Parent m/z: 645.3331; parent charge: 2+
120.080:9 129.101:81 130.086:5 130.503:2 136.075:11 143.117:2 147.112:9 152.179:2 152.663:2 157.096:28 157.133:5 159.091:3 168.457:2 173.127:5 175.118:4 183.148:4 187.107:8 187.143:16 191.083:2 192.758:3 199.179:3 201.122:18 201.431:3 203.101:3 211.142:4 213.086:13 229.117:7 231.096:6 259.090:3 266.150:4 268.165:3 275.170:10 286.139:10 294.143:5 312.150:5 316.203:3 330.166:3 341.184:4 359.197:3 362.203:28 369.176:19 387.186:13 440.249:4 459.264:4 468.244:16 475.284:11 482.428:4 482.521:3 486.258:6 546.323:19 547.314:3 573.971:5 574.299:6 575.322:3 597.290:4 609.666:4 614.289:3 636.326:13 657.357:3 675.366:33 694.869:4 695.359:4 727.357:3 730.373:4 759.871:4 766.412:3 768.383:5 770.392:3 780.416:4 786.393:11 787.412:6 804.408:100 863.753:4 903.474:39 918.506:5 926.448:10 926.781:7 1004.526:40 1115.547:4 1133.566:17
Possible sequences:
1. GVETVEEAISGAK (confidence 99%)
Modified residues: none | Formula: C54H92N14O22 | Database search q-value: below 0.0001 | Protein: Tex-like protein N-terminal domain protein (CLOSTASPAR_00923, C0CVC0) | Precursor neutral mass: 1288.652 Da
Matched peaks:
129.101  a2
130.086  y1-NH3
147.112  y1
157.096  b2
201.122  y2-NH3
203.101  ET-CO internal
213.086  ET-H2O internal
229.117  VE internal
231.096  ET internal
259.090  EE internal
275.170  y3
286.139  b3
330.166  VET internal
362.203  y4
369.176  b4-H2O
387.186  b4
468.244  b5-H2O
475.284  y5
486.258  b5
546.323  y6
597.290  b6-H2O
636.326  precursor-H2O(2+)
657.357  y7-H2O
675.366  y7
786.393  y8-H2O
804.408  y8
903.474  y9
1004.526  y10
1115.547  y11-H2O
1133.566  y11

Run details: Sample conditions: material: cell lysate; treatment: vehicle (DMSO); time: 4 h. Enzyme used for proteolysis: trypsin. Measured on Orbitrap Fusion.